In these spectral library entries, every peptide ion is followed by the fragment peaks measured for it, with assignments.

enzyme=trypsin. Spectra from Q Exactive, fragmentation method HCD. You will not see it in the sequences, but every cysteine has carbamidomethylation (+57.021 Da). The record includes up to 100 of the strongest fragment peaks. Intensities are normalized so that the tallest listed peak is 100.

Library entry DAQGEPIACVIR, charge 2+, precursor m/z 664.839
92.050 1
92.053 5
92.164 1
97.487 3
101.072 28 imm Q
102.056 4 imm E
110.072 2
120.081 11
129.103 4
130.050 4
136.076 5
141.066 5
147.113 2
158.093 2 y1-NH3
159.077 23 a2
166.087 1
168.077 2
169.061 5 b2-H2O
171.077 2
175.119 14 y1
181.097 1
183.077 2
183.113 2
183.150 9 int PI-CO
185.092 2
185.165 3 int VI-CO
186.088 9 int QG
187.072 22 b2
200.103 4 int AQ
201.124 5
204.098 8
211.145 3 int PI
213.160 2 int VI
215.139 1
223.108 2
227.103 2 int EP
229.119 2
240.135 2
243.098 2
243.135 1
252.099 2
258.145 13
260.107 1 int CV
269.125 2
270.109 1
271.177 2 y2-NH3
274.188 2
277.119 2
280.093 3
282.181 3 int PIA
285.119 7
286.139 3
288.120 1
288.203 3 y2
297.120 7 b3-H2O
298.104 7 b3-NH3
302.099 2
315.130 12 b3
331.145 3 int ACV
332.165 2
350.121 2
351.204 1
354.142 2 b4-H2O
355.125 2 b4-NH3
369.141 2
372.152 10 b4
373.136 1
386.168 1 int AQGE
387.273 2 y3
395.121 2
399.152 2
412.146 2
413.130 6
414.742 3 y7(2+)
442.214 4 int PIAC
450.272 2
456.174 2
460.241 2
483.185 1 b5-H2O
501.195 2 b5
530.277 2 y4-NH3
541.281 3 int PIACV
547.303 7 y4
562.799 3 y10-H2O(2+)
592.232 3
593.219 2
618.339 16 y5
654.367 3 int PIACVI
731.422 4 y6
737.471 2
810.466 1
811.449 4 y7-NH3
828.477 100 y7
914.495 8
939.513 2 y8-H2O
957.520 6 y8
1014.541 29 y9
1043.537 2
1125.573 2 y10-NH3
1142.607 1 y10
Reliability: 0.99

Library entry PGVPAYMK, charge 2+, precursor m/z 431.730
60.045 4
61.012 1
67.701 2
69.071 1
70.066 100 imm P
72.082 19 imm V
74.061 2
84.045 3
84.082 16 imm K-NH3
86.097 24
88.040 1
89.061 1
97.485 2
97.488 2
101.072 2
101.108 1 imm K
102.056 4
104.053 14 imm M
115.087 1
120.081 5
127.051 1
127.087 11 a2
129.066 2
129.103 19 y1-H2O
130.087 13 y1-NH3
136.076 14 imm Y
141.102 5 int PA-CO
143.118 2
147.077 4
147.113 22 y1
155.082 90 b2
157.061 2
159.077 1
159.092 1
169.097 25 int PA
170.060 1
175.072 2
175.119 2
183.113 2
186.124 4
187.072 2
187.144 1
197.129 1 int VP
201.124 1
219.113 1
226.155 8 a3
235.109 2 int AY
244.166 3
245.187 2
254.150 13 b3
258.145 1
260.143 2 y2-H2O
267.117 4
278.154 12 y2
288.155 1
288.204 2
304.166 2
305.157 2 y5(2+)
323.172 2
325.188 3 int GVPA
332.161 35 int PAY
357.698 2
387.203 2
389.182 1
394.246 1 a5
401.288 2
403.232 1
422.240 3 b5
435.207 5
441.217 12 y3
460.257 2
463.201 4 int PAYM
481.212 1
486.235 1
488.250 2
512.254 6 y4
522.955 1
557.309 3 a6
585.305 2 b6
591.298 2
602.315 1
609.307 28 y5
688.438 2
708.377 1 y6
765.396 2 y7
850.337 1
Reliability: 0.99

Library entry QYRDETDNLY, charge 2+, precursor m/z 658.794
101.071 20 a1
102.056 9 imm E
110.072 12
112.087 8 imm R-NH3
120.081 100
129.103 58
130.087 14
136.076 94 imm Y
147.113 26
155.118 8
157.097 10
157.134 10
158.093 8
159.077 11
165.055 23
171.113 7
173.129 11
175.119 43
178.053 16
181.098 18
182.082 36 y1
183.113 15
183.150 19
185.092 11
185.129 8
185.165 46
186.124 9
187.108 26
187.144 10
189.087 9
197.129 10
199.181 39
200.140 22
201.123 18
210.026 31
211.145 9
213.087 8
213.160 24
214.119 37
215.103 12
215.139 19
217.082 24
219.113 11
221.129 7
224.103 8
226.119 12
227.103 7
227.175 12
228.135 11
229.119 17
229.155 8
230.077 8
240.135 13
243.134 9
244.166 11
245.077 9
247.108 12
251.068 11
258.146 9
264.134 9 a2
286.140 12
288.119 7
292.129 9 b2
298.140 8
313.187 13
314.171 8
342.203 12
379.209 15
399.200 9
445.686 24 b7-H2O(2+)
494.195 13
502.709 14 b8-H2O(2+)
546.230 7 b4-NH3
627.298 7
628.316 11
655.389 8
673.345 9
674.348 9
675.273 23 b5-NH3
692.300 12 b5
757.407 14
776.320 8 b6-NH3
788.379 7
789.376 11
844.444 30
860.413 14
890.363 13 b7-H2O
891.350 24 b7-NH3
903.435 15
908.374 59 b7
919.414 14
920.420 18
957.473 13
1004.404 14 b8-H2O
1005.393 33 b8-NH3
1022.418 42 b8
1025.575 9
1088.524 12
1089.524 29
1107.505 8
Reliability: 0.99